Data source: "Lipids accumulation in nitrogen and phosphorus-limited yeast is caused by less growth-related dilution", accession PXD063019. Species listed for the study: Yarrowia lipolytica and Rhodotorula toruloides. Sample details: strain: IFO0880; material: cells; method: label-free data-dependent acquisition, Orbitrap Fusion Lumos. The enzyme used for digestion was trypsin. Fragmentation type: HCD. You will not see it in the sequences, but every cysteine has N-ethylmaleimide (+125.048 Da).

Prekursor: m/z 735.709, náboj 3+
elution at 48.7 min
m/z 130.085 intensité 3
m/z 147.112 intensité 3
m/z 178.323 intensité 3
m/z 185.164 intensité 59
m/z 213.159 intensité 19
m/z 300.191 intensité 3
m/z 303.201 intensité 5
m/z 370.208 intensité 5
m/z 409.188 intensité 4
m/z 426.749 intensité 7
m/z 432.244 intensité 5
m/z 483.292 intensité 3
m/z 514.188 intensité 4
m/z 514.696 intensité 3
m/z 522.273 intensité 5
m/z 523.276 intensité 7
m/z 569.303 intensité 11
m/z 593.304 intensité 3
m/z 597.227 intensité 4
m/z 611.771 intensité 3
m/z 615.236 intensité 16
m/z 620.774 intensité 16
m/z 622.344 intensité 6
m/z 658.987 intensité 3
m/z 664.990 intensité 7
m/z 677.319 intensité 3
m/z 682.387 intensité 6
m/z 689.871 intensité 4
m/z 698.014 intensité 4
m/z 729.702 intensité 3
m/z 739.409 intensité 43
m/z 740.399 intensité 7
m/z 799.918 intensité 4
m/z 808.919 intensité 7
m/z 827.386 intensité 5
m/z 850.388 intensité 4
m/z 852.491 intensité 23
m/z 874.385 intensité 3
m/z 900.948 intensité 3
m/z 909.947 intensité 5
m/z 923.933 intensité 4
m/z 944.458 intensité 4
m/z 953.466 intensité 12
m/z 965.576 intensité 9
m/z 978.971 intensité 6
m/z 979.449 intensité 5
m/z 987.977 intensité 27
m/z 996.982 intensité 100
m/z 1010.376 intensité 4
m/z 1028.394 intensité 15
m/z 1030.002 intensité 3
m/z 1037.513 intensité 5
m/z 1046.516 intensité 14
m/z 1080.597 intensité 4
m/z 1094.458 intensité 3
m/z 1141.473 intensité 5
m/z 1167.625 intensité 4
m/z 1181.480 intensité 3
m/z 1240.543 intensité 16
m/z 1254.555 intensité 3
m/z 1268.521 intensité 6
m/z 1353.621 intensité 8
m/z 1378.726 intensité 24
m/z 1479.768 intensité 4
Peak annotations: 147.112 = y1 | 303.201 = y3 | 432.244 = y4 | 569.303 = y5 | 682.387 = y6 | 739.409 = y7 | 370.208 = y7^2 | 852.491 = y8 | 426.749 = y8^2 | 965.576 = y9 | 483.292 = y9^2 | 1080.597 = y10 | 1167.625 = y11 | 1378.726 = y13 | 689.871 = y13^2 | 1479.768 = y14 | 740.399 = y14^2 | 808.919 = y15^2 | 909.947 = y17^2 | 953.466 = y18^2 | 996.982 = y19^2 | 664.990 = y19^3 | 1046.516 = y20^2 | 698.014 = y20^3 | 213.159 = b2 | 300.191 = b3 | 827.386 = b8 | 1240.543 = b12 | 620.774 = b12^2 | 1353.621 = b13 | 677.319 = b13^2 | 1030.002 = b20^2 | 130.085 = y1-NH3 | 799.918 = y15-H2O^2 | 900.948 = y17-H2O^2 | 944.458 = y18-H2O^2 | 987.977 = y19-H2O^2 | 1037.513 = y20-H2O^2 | 611.771 = b12-H2O^2 | 185.164 = a2 | 729.702 = prec-H2O^3
Proposed peptides:
  LVSSSDHTPNSDLLGLHEGVK (very high)
Modified residues: none | Molecular formula: C94H153N27O34 | Explained intensity: 81% | Backbone bonds with an ion: 17 of 20 | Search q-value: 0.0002 | Order taken from the database: S5-D6, P9-N10, G19-V20